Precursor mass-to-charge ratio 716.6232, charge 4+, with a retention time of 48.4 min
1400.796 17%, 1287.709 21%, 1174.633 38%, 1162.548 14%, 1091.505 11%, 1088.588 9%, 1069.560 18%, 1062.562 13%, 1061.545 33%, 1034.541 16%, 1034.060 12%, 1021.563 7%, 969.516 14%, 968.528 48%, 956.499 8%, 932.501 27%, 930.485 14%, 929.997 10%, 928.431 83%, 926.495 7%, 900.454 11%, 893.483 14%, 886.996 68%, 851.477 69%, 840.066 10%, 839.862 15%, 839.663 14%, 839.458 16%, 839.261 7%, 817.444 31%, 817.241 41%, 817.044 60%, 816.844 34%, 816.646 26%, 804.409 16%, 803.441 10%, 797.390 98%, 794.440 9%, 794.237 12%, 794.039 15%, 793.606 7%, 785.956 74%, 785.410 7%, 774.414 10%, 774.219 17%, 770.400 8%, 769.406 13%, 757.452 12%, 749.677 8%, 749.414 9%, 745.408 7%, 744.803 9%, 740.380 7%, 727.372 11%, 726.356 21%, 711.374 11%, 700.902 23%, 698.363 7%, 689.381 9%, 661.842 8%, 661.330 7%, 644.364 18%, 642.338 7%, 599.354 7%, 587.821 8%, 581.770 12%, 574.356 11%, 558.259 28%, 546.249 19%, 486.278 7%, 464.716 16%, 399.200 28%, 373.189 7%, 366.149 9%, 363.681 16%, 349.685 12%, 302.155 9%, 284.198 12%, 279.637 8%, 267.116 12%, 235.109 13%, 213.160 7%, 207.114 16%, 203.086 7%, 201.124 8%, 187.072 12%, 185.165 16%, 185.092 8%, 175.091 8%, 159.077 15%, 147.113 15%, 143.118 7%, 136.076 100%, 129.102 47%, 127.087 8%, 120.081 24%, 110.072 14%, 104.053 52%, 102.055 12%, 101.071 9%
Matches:
1. DASRQPAAMYAMGILLLEKDDLSGAVK (prob. 0.99)
Monoisotopic mass: 2862.4620 Da
Error: +0.6 ppm
Matched intensity: 65%
Cleavages seen: 18 of 26
Taxon: Akkermansia muciniphila
Neutral mass: 2862.464 Da
Marked peaks: [(101.071, "imm. Q"), (102.055, "imm. E"), (104.053, "imm. M"), (129.102, "y1-H2O"), (136.076, "imm. Y"), (147.113, "y1"), (159.077, "a2"), (175.091, "int. AM-CO"), (187.072, "b2"), (201.124, "int. LS"), (203.086, "int. AM"), (207.114, "int. YA-CO"), (235.109, "int. YA"), (279.637, "b5 2+"), (284.198, "int. GIL"), (302.155, "int. MGI"), (363.681, "b7 2+"), (366.149, "int. AMY"), (373.189, "int. AMGI"), (399.200, "b8 2+"), (464.716, "b9 2+"), (546.249, "b10 2+"), (558.259, "b5"), (574.356, "y6"), (581.770, "b11 2+"), (587.821, "y11 2+"), (644.364, "y12 2+"), (689.381, "y7"), (698.363, "a7"), (700.902, "y13 2+"), (726.356, "b7"), (757.452, "y14 2+"), (769.406, "y22 3+"), (785.956, "y15 2+"), (797.390, "b8"), (804.409, "y8"), (851.477, "y16 2+"), (886.996, "y17 2+"), (928.431, "b9"), (932.501, "y9"), (968.528, "y18 2+"), (1034.060, "y19 2+"), (1061.545, "y10"), (1069.560, "y20 2+"), (1091.505, "b10"), (1162.548, "b11"), (1174.633, "y11"), (1287.709, "y12"), (1400.796, "y13")]

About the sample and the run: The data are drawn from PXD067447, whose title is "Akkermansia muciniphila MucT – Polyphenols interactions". Species sampled: Akkermansia muciniphila ATCC BAA-835. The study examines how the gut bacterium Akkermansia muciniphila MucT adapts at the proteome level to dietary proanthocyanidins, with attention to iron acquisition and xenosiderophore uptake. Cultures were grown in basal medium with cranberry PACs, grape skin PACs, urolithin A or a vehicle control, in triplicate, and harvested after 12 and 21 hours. Conditions of this sample: strain: MucT (ATCC BAA-835); material: cells; medium: basal medium; treatment: vehicle control; time: 21 h. The protease used was trypsin. For these measurements the instrument was Orbitrap Exploris 480 and fragmentation was done by HCD.